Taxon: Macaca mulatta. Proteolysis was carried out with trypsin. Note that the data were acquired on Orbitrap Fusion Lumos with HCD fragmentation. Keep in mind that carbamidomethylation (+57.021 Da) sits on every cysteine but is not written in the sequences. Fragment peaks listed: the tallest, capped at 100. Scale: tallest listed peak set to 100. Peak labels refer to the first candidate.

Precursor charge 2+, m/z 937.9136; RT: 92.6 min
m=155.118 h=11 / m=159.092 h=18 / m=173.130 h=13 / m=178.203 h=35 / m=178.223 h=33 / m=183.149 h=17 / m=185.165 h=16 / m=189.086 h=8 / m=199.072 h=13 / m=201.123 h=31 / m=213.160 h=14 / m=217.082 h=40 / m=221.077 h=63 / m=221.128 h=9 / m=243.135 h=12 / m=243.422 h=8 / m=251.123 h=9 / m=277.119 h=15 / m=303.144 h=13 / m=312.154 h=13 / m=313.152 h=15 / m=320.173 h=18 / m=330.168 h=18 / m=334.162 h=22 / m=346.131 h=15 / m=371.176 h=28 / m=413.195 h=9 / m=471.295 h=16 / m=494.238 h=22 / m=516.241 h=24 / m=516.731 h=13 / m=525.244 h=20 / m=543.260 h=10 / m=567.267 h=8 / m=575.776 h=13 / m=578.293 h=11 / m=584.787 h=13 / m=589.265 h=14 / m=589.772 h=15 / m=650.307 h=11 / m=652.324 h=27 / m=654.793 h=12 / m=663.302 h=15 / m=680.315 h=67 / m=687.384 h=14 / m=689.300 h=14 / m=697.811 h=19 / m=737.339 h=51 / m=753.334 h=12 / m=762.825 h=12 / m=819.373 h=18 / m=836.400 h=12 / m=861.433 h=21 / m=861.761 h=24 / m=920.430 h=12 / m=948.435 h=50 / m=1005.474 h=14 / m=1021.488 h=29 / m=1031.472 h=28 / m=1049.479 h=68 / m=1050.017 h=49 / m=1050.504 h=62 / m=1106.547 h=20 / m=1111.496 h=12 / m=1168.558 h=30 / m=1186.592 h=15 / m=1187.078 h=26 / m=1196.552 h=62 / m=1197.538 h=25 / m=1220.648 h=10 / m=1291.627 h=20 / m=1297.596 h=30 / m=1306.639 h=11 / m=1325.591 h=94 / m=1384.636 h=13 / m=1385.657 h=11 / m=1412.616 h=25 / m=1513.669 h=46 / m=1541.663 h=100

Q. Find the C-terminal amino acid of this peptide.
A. D, aspartate.

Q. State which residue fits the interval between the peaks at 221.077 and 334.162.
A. That is a gap of 113.085, so it matches leucine or isoleucine (L/I) (residue mass 113.084).

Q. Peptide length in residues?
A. Peptide length = 16 residues.

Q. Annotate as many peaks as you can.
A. 221.077 y2 +SD; 334.162 y3 +L; 320.173 b2 +YR; 494.238 b4 +SS; 680.315 b5 +W; 737.339 b6 +G; 948.435 b8 +PN; 1049.479 b9 +T; 525.244 b9^2+; 1196.552 b10 +F; 1325.591 b11 +E; 663.302 b11^2+; 1412.616 b12 +S; 1541.663 b13 +E; 303.144 b2-NH3; 1031.472 b9-H2O; 516.241 b9-H2O^2+; 516.731 b9-NH3^2+; 589.772 b10-H2O^2+; 654.793 b11-NH3^2+; 697.811 b12-H2O^2+; 762.825 b13-NH3^2+; 819.373 b14-NH3^2+; 652.324 a5; 1021.488 a9; 1168.558 a10; 1297.596 a11; 1384.636 a12; 1513.669 a13; 173.130 int. LS-CO; 189.086 int. ES-CO; 199.072 int. ES-H2O; 201.123 int. LS; 217.082 int. ES; 243.135 int. EL; 277.119 int. FE; 312.154 int. SEL-H2O; 313.152 int. PNT; 330.168 int. SEL; 589.265 int. PNTFE; 159.092 Imm-W

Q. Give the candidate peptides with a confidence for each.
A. YRSSWGPNTFESELSD - 99%

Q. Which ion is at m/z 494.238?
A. Assignment for m/z 494.238: b4, i.e. the first 4 residues (YRSS), charge 1+.

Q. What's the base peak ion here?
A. That's b13 at m/z 1541.663, in other words the first 13 residues (YRSSWGPNTFESE), charge 1+.

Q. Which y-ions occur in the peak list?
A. y2 and y3.